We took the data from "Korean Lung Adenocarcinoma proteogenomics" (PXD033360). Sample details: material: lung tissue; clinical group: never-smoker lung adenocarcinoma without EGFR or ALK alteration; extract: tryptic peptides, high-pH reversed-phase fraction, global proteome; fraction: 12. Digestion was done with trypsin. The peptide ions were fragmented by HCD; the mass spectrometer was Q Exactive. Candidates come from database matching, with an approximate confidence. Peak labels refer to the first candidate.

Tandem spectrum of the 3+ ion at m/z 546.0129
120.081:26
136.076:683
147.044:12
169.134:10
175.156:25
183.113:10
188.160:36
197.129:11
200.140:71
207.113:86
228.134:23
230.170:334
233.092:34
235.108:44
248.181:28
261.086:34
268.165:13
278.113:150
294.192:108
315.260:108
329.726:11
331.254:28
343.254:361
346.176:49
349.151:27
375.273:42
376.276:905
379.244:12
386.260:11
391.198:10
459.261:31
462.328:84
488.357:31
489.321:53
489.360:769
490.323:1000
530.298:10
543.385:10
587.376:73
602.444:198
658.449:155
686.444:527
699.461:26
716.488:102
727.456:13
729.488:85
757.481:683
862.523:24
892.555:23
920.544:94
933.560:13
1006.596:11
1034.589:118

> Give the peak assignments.
y1 +K[+229.1629] (376.276), y2 +I (489.360), y3 +L (602.444), y4 +N (716.488), b1 +[+229.1629]-L (343.254), b2 +F (490.323), b3 +P (587.376), b4 +V (686.444), b5 +A (757.481), b6 +Y (920.544), b7 +N (1034.589), y4-NH3 (699.461), y5-NH3 (862.523), y6-NH3 (933.560), a1 (315.260), a2 (462.328), a4 (658.449), a5 (729.488), a6 (892.555), a7 (1006.596), int. PV-CO (169.134), int. PV (197.129), int. NL-CO (200.140), int. AY-CO (207.113), int. NL (228.134), int. AY (235.108), int. PVA (268.165), int. YN (278.113), int. AYN (349.151), int. YNL (391.198), imm. F (120.081), imm. Y (136.076), intact tag (230.170)

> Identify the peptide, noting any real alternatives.
1) [+229.1629]-LFPVAYNLIK[+229.1629] (99%)

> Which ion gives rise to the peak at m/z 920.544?
The peak at m/z 920.544 is b6: the first 6 residues (LFPVAY), charge 1+.

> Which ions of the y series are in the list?
y1, y2, y3 and y4.

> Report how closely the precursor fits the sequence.
Error in ppm: +0.2 (calculated m/z 546.0128).